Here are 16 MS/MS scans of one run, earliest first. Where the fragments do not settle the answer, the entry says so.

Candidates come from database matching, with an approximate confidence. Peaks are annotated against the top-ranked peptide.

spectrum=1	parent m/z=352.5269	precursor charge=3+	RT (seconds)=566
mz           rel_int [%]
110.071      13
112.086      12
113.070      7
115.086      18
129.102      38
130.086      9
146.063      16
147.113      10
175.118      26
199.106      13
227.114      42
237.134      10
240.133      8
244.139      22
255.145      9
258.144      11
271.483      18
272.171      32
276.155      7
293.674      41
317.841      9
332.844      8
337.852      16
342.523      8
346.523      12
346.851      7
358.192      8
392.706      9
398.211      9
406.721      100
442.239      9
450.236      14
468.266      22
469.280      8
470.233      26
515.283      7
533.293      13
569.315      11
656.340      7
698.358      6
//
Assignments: 175.118 (y1) | 272.171 (y2) | 293.674 (y5++) | 358.192 (y6++) | 406.721 (y7++) | 271.483 (y7+++) | 244.139 (b2) | 470.233 (b4) | 392.706 (b7++) | 255.145 (y2-NH3) | 468.266 (y4-NH3) | 569.315 (y5-NH3) | 698.358 (y6-NH3) | 398.211 (y7-NH3++) | 227.114 (b2-NH3) | 442.239 (a4) | 346.523 (prec-H2O+++) | 346.851 (prec-NH3+++) | 112.086 (immonium R-NH3)
Putative IDs: {"SRPETGRPR": 0.85}
Monoisotopic mass: 1054.5632 Da

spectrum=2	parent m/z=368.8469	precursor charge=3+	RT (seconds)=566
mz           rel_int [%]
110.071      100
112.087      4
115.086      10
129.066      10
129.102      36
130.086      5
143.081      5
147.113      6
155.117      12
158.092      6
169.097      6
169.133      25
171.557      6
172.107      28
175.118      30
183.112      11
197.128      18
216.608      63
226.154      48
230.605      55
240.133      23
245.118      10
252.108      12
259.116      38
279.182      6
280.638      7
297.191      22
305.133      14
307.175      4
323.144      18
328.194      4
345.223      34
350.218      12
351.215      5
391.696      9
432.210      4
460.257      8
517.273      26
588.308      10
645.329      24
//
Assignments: 175.118 (y1) | 345.223 (y3) | 460.257 (y4) | 323.144 (b5++) | 158.092 (y1-NH3) | 328.194 (y3-NH3) | 112.087 (immonium R-NH3)
Putative IDs: {"[-17.0265]-QFKEEDGLR": 0.85}
Monoisotopic mass: 1103.5247 Da; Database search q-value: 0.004

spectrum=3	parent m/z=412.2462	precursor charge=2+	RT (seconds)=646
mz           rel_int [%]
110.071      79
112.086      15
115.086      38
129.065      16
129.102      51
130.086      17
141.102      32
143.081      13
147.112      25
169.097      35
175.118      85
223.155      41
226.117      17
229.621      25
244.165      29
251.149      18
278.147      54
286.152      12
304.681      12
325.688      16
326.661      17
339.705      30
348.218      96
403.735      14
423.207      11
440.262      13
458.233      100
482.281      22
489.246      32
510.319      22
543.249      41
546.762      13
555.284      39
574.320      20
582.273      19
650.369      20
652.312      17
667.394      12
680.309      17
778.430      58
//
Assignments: 175.118 (y1) | 348.218 (y6++) | 339.705 (y6-NH3++) | 403.735 (prec-NH3++) | 110.071 (immonium H) | 112.086 (immonium R-NH3)
Putative IDs: {"QALHKAR": 0.75}

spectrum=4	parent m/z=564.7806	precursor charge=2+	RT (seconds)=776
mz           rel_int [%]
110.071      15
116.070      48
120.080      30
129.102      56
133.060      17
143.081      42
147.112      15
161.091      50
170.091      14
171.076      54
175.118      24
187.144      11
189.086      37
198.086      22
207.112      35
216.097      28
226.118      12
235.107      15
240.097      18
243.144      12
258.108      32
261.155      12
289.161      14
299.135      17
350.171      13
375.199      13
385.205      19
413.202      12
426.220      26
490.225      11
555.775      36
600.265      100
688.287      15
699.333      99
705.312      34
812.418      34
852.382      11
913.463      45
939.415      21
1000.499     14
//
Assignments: 175.118 (y1) | 289.161 (y2) | 426.220 (y3) | 600.265 (y4) | 699.333 (y5) | 350.171 (y5++) | 812.418 (y6) | 913.463 (y7) | 1000.499 (y8) | 216.097 (b2) | 198.086 (b2-H2O) | 299.135 (b3-H2O) | 413.202 (b4-NH3) | 555.775 (prec-H2O++) | 161.091 (int(ST-CO)) | 171.076 (int(ST-H2O)) | 189.086 (int(ST)) | 110.071 (immonium H)
Putative IDs: {"QSTIVC[+71.0371]HNR": 0.90}

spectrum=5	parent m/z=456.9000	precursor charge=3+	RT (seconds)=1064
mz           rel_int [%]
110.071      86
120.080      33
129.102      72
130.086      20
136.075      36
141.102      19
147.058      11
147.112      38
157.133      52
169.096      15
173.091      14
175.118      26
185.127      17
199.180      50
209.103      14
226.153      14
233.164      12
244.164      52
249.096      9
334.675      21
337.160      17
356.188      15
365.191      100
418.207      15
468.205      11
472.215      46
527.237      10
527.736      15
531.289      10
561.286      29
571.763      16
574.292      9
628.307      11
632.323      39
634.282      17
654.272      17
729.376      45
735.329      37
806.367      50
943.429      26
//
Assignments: 147.112 (y1) | 244.164 (y2) | 418.207 (y3) | 634.282 (y5) | 735.329 (y6) | 806.367 (y7) | 943.429 (y8) | 472.215 (y8++) | 571.763 (y10++) | 628.307 (y11++) | 129.102 (y1-H2O) | 130.086 (y1-NH3) | 226.153 (y2-H2O) | 527.237 (y9-H2O++) | 527.736 (y9-NH3++) | 199.180 (a2) | 157.133 (int(LA-CO)) | 173.091 (int(AT)) | 185.127 (int(LA)) | 209.103 (int(HA)) | 337.160 (int(AQH)) | 110.071 (immonium H)
Putative IDs: {"LLAQHATSEC[+71.0371]PK": 0.90}

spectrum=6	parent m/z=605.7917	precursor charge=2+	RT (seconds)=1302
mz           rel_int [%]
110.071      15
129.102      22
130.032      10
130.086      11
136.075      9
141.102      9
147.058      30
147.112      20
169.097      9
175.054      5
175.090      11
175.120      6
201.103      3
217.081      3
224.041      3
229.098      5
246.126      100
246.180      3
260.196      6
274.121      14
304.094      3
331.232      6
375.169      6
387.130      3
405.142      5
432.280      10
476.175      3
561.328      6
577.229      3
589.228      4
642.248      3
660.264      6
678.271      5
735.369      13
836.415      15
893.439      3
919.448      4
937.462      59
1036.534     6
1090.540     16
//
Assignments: 147.112 (y1) | 260.196 (y2) | 331.232 (y3) | 432.280 (y4) | 561.328 (y5) | 735.369 (y6) | 836.415 (y7) | 937.462 (y8) | 1036.534 (y9) | 274.121 (b2) | 375.169 (b3) | 129.102 (y1-H2O) | 130.086 (y1-NH3) | 919.448 (y8-H2O) | 147.058 (a1) | 246.126 (a2) | 304.094 (int(C[+71.0371]E)) | 387.130 (int(TC[+71.0371]E-H2O)) | 405.142 (int(TC[+71.0371]E))
Putative IDs: {"C[+71.0371]VTTC[+71.0371]ETALK": 0.90}

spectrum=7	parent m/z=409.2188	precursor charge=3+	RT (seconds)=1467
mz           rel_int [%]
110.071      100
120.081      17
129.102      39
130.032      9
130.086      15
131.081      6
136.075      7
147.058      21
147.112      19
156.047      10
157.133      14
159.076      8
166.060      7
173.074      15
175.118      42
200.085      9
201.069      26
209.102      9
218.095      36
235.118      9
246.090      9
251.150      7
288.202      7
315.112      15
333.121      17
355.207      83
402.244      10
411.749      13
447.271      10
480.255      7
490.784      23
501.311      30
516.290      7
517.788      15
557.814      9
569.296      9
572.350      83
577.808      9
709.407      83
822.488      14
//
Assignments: 175.118 (y1) | 288.202 (y2) | 402.244 (y3) | 501.311 (y4) | 572.350 (y5) | 709.407 (y6) | 355.207 (y6++) | 822.488 (y7) | 411.749 (y7++) | 447.271 (y8++) | 490.784 (y9++) | 577.808 (y10++) | 246.090 (b2) | 333.121 (b3) | 569.296 (y10-NH3++) | 315.112 (b3-H2O) | 218.095 (a2) | 131.081 (int(SA-CO)) | 159.076 (int(SA)) | 209.102 (int(HA)) | 251.150 (int(IH)) | 110.071 (immonium H)
Putative IDs: {"AC[+71.0371]SAIHAVNLR": 0.90}

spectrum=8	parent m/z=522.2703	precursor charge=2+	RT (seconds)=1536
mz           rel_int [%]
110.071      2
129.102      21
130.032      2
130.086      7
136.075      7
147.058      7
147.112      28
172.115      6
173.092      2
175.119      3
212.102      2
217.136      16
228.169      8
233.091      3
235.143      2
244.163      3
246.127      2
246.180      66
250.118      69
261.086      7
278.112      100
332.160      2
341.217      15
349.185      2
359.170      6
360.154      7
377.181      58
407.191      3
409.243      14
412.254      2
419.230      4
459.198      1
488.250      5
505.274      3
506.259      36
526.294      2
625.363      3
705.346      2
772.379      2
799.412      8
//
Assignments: 147.112 (y1) | 244.163 (y2) | 341.217 (y3) | 412.254 (y4) | 526.294 (y5) | 625.363 (y6) | 799.412 (y7) | 129.102 (y1-H2O) | 130.086 (y1-NH3) | 217.136 (a2)
Putative IDs: {"MLC[+71.0371]VNAPPK": 0.90}

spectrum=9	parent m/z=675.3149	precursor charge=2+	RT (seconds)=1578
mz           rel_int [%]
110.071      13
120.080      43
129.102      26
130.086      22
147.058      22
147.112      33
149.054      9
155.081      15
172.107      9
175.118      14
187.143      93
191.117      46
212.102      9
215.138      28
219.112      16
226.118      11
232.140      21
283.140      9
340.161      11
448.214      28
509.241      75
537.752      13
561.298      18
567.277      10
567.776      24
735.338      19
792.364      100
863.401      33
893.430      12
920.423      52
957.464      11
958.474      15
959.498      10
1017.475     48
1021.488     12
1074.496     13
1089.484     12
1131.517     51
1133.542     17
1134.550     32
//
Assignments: 175.118 (y1) | 232.140 (y2) | 448.214 (y4) | 561.298 (y5) | 735.338 (y6) | 792.364 (y7) | 863.401 (y8) | 920.423 (y9) | 1017.475 (y10) | 509.241 (y10++) | 1074.496 (y11) | 537.752 (y11++) | 1131.517 (y12) | 219.112 (b2) | 191.117 (a2) | 155.081 (int(GP)) | 212.102 (int(GGP)) | 226.118 (int(PGA)) | 283.140 (int(GPGA)) | 120.080 (immonium F)
Putative IDs: {"AFGGPGAGC[+71.0371]ISEGR": 0.90}

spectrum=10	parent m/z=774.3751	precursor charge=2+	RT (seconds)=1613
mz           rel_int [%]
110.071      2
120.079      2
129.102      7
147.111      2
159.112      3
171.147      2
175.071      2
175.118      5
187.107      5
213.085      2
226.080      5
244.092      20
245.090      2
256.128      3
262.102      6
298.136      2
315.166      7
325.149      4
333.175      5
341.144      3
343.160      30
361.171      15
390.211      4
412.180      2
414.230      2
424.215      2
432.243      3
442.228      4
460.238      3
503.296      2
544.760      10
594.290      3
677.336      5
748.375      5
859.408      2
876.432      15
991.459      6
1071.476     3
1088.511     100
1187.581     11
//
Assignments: 175.118 (y1) | 390.211 (y3) | 503.296 (y4) | 677.336 (y5) | 748.375 (y6) | 876.432 (y7) | 991.459 (y8) | 1088.511 (y9) | 544.760 (y9++) | 1187.581 (y10) | 594.290 (y10++) | 175.071 (b2) | 262.102 (b3) | 361.171 (b4) | 460.238 (b5) | 859.408 (y7-NH3) | 1071.476 (y9-NH3) | 244.092 (b3-H2O) | 343.160 (b4-H2O) | 442.228 (b5-H2O) | 333.175 (a4) | 432.243 (a5) | 159.112 (int(SV-CO)) | 187.107 (int(SV)) | 213.085 (int(PD)) | 341.144 (int(PDQ)) | 412.180 (int(PDQA))
Putative IDs: {"SSSVVPDQAC[+71.0371]ISQR": 0.90}

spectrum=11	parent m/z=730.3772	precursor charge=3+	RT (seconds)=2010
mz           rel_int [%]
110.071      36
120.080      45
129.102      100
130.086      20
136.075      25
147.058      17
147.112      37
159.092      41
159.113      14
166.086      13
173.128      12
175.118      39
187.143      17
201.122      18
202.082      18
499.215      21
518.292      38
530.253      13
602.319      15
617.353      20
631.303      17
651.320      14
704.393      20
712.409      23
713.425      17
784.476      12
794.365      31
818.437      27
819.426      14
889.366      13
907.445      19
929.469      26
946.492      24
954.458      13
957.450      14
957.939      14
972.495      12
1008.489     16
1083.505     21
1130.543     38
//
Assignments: 147.112 (y1) | 518.292 (y5) | 617.353 (y6) | 704.393 (y7) | 818.437 (y8) | 946.492 (y9) | 1130.543 (b11) | 129.102 (y1-H2O) | 130.086 (y1-NH3) | 929.469 (y9-NH3)
Putative IDs: {"KLPTSASVGC[+71.0371]DIQNSVGSNIK": 0.90}

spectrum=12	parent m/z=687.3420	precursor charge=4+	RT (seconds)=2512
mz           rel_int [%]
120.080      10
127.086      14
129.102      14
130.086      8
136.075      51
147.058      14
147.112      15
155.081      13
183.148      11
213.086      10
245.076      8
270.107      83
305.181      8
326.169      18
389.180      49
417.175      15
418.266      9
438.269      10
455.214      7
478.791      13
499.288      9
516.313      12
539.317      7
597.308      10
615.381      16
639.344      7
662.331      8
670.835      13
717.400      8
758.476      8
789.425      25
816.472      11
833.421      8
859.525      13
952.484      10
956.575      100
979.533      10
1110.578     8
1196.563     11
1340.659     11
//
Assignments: 147.112 (y1) | 516.313 (y4) | 615.381 (y5) | 789.425 (y6) | 952.484 (y7) | 1196.563 (y9) | 717.400 (b6) | 816.472 (b7) | 979.533 (b8) | 1110.578 (b9) | 1340.659 (b11) | 670.835 (b11++) | 833.421 (b14++) | 129.102 (y1-H2O) | 130.086 (y1-NH3) | 499.288 (y4-NH3) | 597.308 (b10-H2O++) | 662.331 (b11-NH3++) | 326.169 (int(PID)) | 455.214 (int(EPID)) | 120.080 (immonium F) | 136.075 (immonium Y)
Putative IDs: {"KRGFEVVYMTEPIDEYC[+71.0371]VQQLK": 0.90}

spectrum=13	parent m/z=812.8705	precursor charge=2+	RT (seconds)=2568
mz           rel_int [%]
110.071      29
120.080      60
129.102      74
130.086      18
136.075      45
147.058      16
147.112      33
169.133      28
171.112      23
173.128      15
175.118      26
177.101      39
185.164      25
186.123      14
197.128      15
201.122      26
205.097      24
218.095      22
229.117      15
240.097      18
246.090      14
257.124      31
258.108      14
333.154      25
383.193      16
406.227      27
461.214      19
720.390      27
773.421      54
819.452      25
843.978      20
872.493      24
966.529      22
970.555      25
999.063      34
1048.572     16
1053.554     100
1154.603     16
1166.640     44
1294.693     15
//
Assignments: 147.112 (y1) | 773.421 (y7) | 246.090 (b2) | 129.102 (y1-H2O) | 130.086 (y1-NH3) | 218.095 (a2) | 120.080 (immonium F)
Putative IDs: {"AC[+71.0371]DESFQPLGDIMK": 0.60}

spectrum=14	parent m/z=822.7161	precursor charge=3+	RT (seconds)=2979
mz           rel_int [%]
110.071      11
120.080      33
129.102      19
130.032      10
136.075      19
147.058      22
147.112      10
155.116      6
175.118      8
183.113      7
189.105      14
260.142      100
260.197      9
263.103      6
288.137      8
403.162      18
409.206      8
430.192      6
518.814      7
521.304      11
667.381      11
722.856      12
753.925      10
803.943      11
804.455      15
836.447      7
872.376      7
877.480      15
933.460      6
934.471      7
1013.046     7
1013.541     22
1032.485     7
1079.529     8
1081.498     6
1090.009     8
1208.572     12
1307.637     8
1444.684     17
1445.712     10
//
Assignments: 147.112 (y1) | 260.197 (y2) | 521.304 (y4) | 836.447 (y7) | 1079.529 (y9) | 1208.572 (y10) | 1307.637 (y11) | 1444.684 (y12) | 722.856 (y12++) | 1032.485 (y17++) | 1090.009 (y18++) | 288.137 (b2) | 403.162 (b3) | 129.102 (y1-H2O) | 1081.498 (y18-NH3++) | 147.058 (a1) | 260.142 (a2) | 263.103 (int(DF)) | 430.192 (int(SLDN)) | 110.071 (immonium H) | 120.080 (immonium F)
Putative IDs: {"C[+71.0371]IDFMNNIHVENESLDNFLK": 0.90}

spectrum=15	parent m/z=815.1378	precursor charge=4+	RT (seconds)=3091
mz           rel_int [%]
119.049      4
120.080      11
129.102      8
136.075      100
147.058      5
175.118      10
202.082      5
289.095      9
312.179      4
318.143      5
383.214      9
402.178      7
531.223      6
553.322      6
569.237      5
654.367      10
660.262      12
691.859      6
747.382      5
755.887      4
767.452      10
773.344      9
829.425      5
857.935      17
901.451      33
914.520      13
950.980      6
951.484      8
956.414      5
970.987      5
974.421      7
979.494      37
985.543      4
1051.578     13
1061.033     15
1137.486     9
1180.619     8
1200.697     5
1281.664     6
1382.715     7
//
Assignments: 175.118 (y1) | 312.179 (y2) | 383.214 (y3) | 553.322 (y5) | 654.367 (y6) | 767.452 (y7) | 914.520 (y8) | 1051.578 (y9) | 1180.619 (y10) | 1281.664 (y11) | 1382.715 (y12) | 691.859 (y12++) | 755.887 (y13++) | 829.425 (y14++) | 857.935 (y15++) | 901.451 (y16++) | 950.980 (y17++) | 979.494 (y18++) | 1061.033 (y19++) | 289.095 (b2) | 402.178 (b3) | 531.223 (b4) | 660.262 (b5) | 773.344 (b6) | 974.421 (b8) | 1137.486 (b9) | 747.382 (y13-NH3++) | 970.987 (y18-NH3++) | 956.414 (b8-H2O) | 147.058 (a1) | 202.082 (int(SN)) | 120.080 (immonium F) | 136.075 (immonium Y) | 951.484 (y17++ isotope)
Putative IDs: {"C[+71.0371]NLEEISNYYGVSGFQTTEHFLTAVAHR": 0.90}

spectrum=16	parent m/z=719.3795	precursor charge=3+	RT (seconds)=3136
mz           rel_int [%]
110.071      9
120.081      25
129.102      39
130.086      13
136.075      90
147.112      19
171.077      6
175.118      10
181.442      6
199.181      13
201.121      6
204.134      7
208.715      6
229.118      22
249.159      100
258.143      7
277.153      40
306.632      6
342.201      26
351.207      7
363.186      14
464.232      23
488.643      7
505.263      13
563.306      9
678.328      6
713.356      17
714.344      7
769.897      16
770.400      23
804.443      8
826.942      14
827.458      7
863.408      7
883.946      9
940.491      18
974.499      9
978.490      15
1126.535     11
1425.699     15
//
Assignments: 147.112 (y1) | 363.186 (y3) | 464.232 (y4) | 563.306 (y5) | 804.443 (y7) | 978.490 (y8) | 1425.699 (y12) | 713.356 (y12++) | 769.897 (y13++) | 883.946 (y15++) | 940.491 (y16++) | 277.153 (b2) | 505.263 (b4) | 129.102 (y1-H2O) | 130.086 (y1-NH3) | 258.143 (y2-H2O) | 249.159 (a2) | 201.121 (int(VT)) | 229.118 (int(LD)) | 342.201 (int(ILD)) | 120.081 (immonium F) | 136.075 (immonium Y) | 770.400 (y13++ isotope)
Putative IDs: {"YILDIIGDKFC[+71.0371]QLVTSEK": 0.90}

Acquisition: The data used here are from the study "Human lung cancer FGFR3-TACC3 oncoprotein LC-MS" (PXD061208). The sample was sourced from Homo sapiens. Conditions of this sample: strain: A549; material: cell lysate immunoprecipitate; genotype: FGFR3 overexpression; extract: anti-FLAG immunoprecipitation. Digestion enzyme: trypsin. Tandem mass spectra were obtained on Orbitrap Exploris 480 by means of HCD fragmentation.